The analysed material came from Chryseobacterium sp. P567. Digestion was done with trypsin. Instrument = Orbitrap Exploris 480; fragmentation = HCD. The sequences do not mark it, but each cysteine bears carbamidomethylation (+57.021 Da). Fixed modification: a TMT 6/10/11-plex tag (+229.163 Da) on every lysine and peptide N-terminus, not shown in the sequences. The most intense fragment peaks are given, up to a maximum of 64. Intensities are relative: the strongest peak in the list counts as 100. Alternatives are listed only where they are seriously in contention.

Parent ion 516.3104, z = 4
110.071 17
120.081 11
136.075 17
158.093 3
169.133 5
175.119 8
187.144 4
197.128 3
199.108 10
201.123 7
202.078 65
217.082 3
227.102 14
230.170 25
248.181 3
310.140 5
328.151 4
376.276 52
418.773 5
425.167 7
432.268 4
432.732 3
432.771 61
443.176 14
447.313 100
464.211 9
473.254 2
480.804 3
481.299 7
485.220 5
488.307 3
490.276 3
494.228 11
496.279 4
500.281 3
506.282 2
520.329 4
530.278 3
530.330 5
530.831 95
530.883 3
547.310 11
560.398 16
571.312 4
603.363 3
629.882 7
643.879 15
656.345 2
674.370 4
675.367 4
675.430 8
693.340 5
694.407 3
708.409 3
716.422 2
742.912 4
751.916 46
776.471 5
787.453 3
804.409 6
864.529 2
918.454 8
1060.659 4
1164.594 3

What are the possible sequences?
#1 GGYKPVPETDIAK: 99%

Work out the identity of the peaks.
y1 +K (376.28); y2 +A (447.31); y3 +I (560.40); y4 +D (675.43); y5 +T (776.47); b4 (864.53); b4++ (432.77); b5++ +P (481.30); b6 +V (1060.66); b6++ (530.83); b8++ +PE (643.88); b9++ +T (694.41); b10++ +D (751.92); b10-H2O++ (742.91); PV-CO internal (169.13); PV internal (197.13); PE-CO internal (199.11); TD internal (217.08); PE internal (227.10); PET-H2O internal (310.14); PET internal (328.15); PETD internal (443.18); immonium Y (136.08); tag ion (230.17)

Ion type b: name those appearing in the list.
b4, b5, b6, b8, b9 and b10.

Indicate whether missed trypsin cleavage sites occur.
It has none.